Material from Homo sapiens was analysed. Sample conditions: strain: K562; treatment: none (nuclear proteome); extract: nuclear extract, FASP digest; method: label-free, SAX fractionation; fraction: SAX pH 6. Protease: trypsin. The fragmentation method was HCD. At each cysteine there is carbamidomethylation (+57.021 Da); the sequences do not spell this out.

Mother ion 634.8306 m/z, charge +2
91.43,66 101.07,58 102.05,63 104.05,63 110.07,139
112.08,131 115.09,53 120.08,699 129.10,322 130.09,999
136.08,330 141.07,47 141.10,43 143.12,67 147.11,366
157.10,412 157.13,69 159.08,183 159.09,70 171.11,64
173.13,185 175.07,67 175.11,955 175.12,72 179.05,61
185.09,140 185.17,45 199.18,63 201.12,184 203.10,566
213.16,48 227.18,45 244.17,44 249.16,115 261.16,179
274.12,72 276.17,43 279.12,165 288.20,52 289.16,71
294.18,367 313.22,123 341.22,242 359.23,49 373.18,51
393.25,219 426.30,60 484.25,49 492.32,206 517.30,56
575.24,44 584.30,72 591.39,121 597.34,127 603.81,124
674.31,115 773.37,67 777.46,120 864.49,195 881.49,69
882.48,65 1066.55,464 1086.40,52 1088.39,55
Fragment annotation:
- 147.11: y1
- 294.18: y2
- 393.25: y3
- 492.32: y4
- 591.39: y5
- 777.46: y6
- 864.49: y7
- 1066.55: y9
- 584.30: y10++
- 203.10: b2
- 129.10: y1-H2O
- 130.09: y1-NH3
- 276.17: y2-H2O
- 185.09: b2-H2O
- 175.11: a2
- 175.07: internal SS
- 274.12: internal SW
- 373.18: internal SWV
- 120.08: imm F
- 159.09: imm W
Best match: TTN(deam)SSWVVVFK - 99%
Modified residues: deamidation on N3; Elemental formula: C59H89N13O18; Monoisotopic mass: 1267.6449 Da; Error: +1.4 ppm; Share of listed intensity explained: 58%; Species: Homo sapiens; Precursor neutral mass: 1267.647 Da; Residues the ladder does not order: N3-S4